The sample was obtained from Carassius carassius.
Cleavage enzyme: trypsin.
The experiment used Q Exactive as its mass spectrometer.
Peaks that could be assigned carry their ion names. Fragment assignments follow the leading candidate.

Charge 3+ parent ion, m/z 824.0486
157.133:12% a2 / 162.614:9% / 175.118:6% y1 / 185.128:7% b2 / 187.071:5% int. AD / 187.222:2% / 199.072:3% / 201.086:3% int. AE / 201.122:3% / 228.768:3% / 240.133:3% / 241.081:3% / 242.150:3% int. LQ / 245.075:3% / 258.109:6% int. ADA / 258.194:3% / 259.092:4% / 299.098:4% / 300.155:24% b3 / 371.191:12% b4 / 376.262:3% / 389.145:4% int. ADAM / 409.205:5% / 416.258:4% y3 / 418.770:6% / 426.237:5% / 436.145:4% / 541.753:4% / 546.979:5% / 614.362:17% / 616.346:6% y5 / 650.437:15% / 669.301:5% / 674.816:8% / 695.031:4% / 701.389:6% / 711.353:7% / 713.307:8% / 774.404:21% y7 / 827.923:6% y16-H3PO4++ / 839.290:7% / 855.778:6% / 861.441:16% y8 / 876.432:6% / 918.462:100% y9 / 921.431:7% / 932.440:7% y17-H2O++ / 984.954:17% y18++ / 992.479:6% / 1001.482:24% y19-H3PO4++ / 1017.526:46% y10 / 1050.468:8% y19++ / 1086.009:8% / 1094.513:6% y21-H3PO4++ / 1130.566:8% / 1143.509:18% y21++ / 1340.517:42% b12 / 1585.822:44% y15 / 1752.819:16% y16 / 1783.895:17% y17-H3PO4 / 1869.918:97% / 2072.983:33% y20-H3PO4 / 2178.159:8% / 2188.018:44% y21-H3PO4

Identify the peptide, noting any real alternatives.
LADAMSES[+79.9663]PSRDIVGSGTAELQR 90%

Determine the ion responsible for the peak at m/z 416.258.
The peak at m/z 416.258 comes from y3, that is, the last 3 residues (LQR), charge 1+.